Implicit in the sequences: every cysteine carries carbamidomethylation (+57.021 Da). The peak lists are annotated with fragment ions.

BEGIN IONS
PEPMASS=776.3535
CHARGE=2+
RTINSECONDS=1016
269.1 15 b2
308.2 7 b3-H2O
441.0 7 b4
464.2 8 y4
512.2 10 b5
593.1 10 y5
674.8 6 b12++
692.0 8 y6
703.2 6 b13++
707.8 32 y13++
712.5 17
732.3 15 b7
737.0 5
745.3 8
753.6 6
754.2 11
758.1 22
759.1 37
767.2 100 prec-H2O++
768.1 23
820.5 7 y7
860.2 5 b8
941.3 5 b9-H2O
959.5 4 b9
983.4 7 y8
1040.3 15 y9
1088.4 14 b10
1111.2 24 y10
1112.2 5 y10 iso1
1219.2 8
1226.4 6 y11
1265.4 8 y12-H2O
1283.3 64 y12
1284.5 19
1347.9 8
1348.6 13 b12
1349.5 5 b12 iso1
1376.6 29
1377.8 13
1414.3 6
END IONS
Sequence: HMGDAGYKVEMEGK
P(correct): 0.99
Mass error: +4.3 ppm | Explained intensity: 66% | Cleavages seen: 12 of 13 | Protein: Chaperone protein DnaK (dnaK, A0A2T5ILN3) | Residues: 70-83 | Species: Trichococcus patagoniensis | Measured neutral mass: 1550.692 Da | Order taken from the database: M11-E12

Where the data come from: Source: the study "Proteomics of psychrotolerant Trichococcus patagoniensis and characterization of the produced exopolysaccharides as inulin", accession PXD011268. organism=Trichococcus patagoniensis. Experimental condition: strain: DSM 18806T; material: cells; treatment: growth at 30 °C; extract: French press lysate, in-gel tryptic digest; fraction: gel slice a. The enzyme used for digestion was trypsin. MS/MS on LTQ Orbitrap, fragmentation by CID. The fragment scans are low resolution (about ±0.5 m/z).